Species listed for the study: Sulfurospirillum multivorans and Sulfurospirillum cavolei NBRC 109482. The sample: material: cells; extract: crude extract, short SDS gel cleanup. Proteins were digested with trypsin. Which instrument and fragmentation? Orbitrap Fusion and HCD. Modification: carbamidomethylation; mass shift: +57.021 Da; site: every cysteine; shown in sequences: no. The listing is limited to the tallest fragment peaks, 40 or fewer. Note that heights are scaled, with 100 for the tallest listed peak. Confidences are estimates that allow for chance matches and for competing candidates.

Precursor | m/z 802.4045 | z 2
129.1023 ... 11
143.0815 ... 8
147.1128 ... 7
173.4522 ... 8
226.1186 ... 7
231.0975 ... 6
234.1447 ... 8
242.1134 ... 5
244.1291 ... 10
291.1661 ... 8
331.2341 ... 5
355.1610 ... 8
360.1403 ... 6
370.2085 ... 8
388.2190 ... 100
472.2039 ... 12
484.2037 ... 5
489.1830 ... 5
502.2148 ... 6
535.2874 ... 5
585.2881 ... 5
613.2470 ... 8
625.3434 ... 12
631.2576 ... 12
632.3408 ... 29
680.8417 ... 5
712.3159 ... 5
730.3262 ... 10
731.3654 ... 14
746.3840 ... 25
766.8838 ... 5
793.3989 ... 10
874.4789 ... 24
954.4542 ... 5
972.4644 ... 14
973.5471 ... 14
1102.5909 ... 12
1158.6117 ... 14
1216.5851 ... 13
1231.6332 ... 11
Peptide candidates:
1. AATEEEVKNPFPGSK, probability 0.99
PTMs: none | Elemental formula: C70H110N18O25 | Matched intensity: 89% | Neutral mass: 1602.794 Da
Peak annotations:
129.1023 ... 11 y(1)-H2O
143.0815 ... 8 b(2)
147.1128 ... 7 y(1)
173.4522 ... 8 unassigned
226.1186 ... 7 b(3)-H2O
231.0975 ... 6 int TE
234.1447 ... 8 y(2)
242.1134 ... 5 int PGS
244.1291 ... 10 b(3)
291.1661 ... 8 y(3)
331.2341 ... 5 unassigned
355.1610 ... 8 b(4)-H2O
360.1403 ... 6 int TEE
370.2085 ... 8 y(4)-H2O
388.2190 ... 100 y(4)
472.2039 ... 12 unassigned
484.2037 ... 5 b(5)-H2O
489.1830 ... 5 int TEEE
502.2148 ... 6 b(5)
535.2874 ... 5 y(5)
585.2881 ... 5 unassigned
613.2470 ... 8 b(6)-H2O
625.3434 ... 12 unassigned
631.2576 ... 12 b(6)
632.3408 ... 29 y(6)
680.8417 ... 5 y(12)^2
712.3159 ... 5 b(7)-H2O
730.3262 ... 10 b(7)
731.3654 ... 14 y(13)^2
746.3840 ... 25 y(7)
766.8838 ... 5 y(14)^2
793.3989 ... 10 parent-H2O^2
874.4789 ... 24 y(8)
954.4542 ... 5 b(9)-H2O
972.4644 ... 14 b(9)
973.5471 ... 14 y(9)
1102.5909 ... 12 y(10)
1158.6117 ... 14 unassigned
1216.5851 ... 13 b(11)
1231.6332 ... 11 y(11)